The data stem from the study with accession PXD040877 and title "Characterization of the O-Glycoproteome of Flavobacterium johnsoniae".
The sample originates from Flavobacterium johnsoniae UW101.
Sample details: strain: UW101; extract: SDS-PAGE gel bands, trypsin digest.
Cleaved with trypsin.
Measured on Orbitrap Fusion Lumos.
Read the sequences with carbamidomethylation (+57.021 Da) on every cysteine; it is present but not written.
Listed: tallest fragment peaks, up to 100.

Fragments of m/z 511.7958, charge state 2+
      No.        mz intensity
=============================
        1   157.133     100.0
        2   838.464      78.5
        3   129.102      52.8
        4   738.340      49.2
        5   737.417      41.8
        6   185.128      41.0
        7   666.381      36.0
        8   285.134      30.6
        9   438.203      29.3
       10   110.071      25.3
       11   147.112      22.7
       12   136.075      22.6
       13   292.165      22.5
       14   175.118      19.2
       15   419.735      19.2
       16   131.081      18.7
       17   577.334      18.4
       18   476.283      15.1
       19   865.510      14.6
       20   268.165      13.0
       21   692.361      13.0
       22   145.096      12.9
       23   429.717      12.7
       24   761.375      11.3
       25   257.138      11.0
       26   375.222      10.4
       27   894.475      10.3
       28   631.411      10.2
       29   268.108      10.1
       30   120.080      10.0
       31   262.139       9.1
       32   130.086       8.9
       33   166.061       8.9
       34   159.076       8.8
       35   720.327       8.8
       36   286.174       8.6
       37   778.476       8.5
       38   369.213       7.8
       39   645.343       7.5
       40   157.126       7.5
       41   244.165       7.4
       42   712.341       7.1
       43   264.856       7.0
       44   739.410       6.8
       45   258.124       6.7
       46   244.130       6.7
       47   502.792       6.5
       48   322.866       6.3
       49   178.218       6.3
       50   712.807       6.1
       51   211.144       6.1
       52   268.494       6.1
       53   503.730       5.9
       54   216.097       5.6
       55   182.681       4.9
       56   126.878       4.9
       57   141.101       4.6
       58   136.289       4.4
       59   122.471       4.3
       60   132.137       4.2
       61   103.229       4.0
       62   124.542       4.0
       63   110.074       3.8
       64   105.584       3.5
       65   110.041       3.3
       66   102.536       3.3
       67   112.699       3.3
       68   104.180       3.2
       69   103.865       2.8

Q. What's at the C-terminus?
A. Residue: lysine (K).

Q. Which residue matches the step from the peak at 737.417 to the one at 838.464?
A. Observed 101.047, residue mass 101.048, matched to threonine (T).

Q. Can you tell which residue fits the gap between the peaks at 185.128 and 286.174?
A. They sit 101.046 apart, and that matches threonine (T) (residue mass 101.048).

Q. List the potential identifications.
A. ALTAYKIDK
How sure: almost certain
Other possibilities: none found

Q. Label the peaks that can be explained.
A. 129.102 -> y1-H2O, 130.086 -> y1-NH3, 136.075 -> immonium Y, 147.112 -> y1, 157.133 -> a2, 185.128 -> b2, 244.130 -> y2-H2O, 262.139 -> y2, 268.165 -> b3-H2O, 286.174 -> b3, 292.165 -> YK internal, 369.213 -> y6^2+, 375.222 -> y3, 419.735 -> y7^2+, 476.283 -> AYKI internal, 502.792 -> parent-H2O^2+, 666.381 -> y5, 737.417 -> y6, 838.464 -> y7

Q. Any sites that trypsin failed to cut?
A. Cleavage was missed after K6, for a total of 1.